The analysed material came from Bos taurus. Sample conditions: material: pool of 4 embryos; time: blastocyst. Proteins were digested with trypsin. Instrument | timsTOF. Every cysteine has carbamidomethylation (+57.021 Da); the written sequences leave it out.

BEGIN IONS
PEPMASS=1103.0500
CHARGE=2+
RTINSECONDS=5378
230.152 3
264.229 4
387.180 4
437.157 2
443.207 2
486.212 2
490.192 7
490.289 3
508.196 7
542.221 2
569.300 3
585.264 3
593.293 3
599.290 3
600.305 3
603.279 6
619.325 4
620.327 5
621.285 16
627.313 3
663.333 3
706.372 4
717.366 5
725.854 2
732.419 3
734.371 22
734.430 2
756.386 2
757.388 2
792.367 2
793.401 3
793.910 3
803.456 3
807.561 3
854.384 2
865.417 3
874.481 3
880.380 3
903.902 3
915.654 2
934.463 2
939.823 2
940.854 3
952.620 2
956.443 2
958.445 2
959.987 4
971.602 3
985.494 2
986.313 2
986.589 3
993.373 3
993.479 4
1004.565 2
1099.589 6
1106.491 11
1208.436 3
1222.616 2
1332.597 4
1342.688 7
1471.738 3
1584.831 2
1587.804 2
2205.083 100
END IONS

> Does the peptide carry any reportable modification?
No reportable modification.

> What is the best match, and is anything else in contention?
SFSDALIEQDPQAALEELTK [99%]

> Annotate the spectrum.
230.152 is y2-H2O, 490.192 is b5-H2O, 490.289 is y4, 508.196 is b5, 593.293 is a6, 603.279 is b6-H2O, 619.325 is y5, 621.285 is b6, 663.333 is y12-NH3^2, 706.372 is a7, 732.419 is y6, 734.371 is b7, 803.456 is y7, 874.481 is y8, 1099.589 is y10, 1106.491 is b10, 1342.688 is y12, 1471.738 is y13, 1584.831 is y14, 2205.083 is prec

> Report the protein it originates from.
Protein SGT1 homolog (SUGT1, Q2KIK0), residues 18 to 37.

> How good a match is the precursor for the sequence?
A theoretical m/z of 1103.0497 puts the error at +0.3 ppm.

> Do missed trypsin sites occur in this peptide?
No missed sites.

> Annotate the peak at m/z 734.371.
The ion observed at m/z 734.371 is b7. It represents the first 7 residues (SFSDALI), charge 1+.